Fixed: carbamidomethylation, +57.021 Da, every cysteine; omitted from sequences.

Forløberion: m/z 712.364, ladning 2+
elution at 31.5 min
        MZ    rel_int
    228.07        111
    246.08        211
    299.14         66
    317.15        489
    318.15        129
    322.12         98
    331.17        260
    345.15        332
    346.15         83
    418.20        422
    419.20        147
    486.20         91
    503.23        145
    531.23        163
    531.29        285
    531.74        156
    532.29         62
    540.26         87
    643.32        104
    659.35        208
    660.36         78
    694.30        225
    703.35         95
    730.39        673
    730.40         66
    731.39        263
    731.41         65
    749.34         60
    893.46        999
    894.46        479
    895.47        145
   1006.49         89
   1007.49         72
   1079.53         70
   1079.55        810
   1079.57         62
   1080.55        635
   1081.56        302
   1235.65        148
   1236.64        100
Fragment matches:
y3	331.17
y4	418.20
y6	659.35
y7	730.39
y8	893.46
y9	1079.55
y9++	540.26
y11	1235.65
b3	246.08
b4	345.15
b6	694.30
b9	1006.49
b3-H2O	228.07
a4	317.15
a5	503.23
b5 or y5	531.23
parent-H2O++	703.35
y4 isotope	419.20
y6 isotope	660.36
y8 isotope	894.46
b9 isotope	1007.49
y11 isotope	1236.64
Top hit: TSGVWYAQISPSK
Conf.: 99%
Other contenders: -
Mods: none
Elemental formula: C65H98N16O20
Monoisotopic mass: 1422.7143 Da
Explained intensity: 70%
Bonds covered: 8 of 12
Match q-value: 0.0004
Source protein: Oxygen-evolving enhancer protein 1, chloroplastic (PSBO, P46483)
Protein positions: 326-338
Measured neutral mass: 1422.713 Da
Residues whose order the peaks leave open: T1-S2, Q8-I9, P11-K13

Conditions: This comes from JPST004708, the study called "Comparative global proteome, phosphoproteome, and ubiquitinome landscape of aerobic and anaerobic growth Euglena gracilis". Sampled organism(s): Euglena gracilis. Conditions of this sample: strain: NIES-48; material: cells; treatment: aerobic; medium: nitrogen-free modified Cramer-Myers medium pH 3.5; extract: K-epsilon-GG ubiquitin remnant peptide enrichment; method: timsTOF HT, 60 min gradient, DDA. Digestion enzyme: trypsin. The fragment scans are low resolution (about ±0.5 m/z).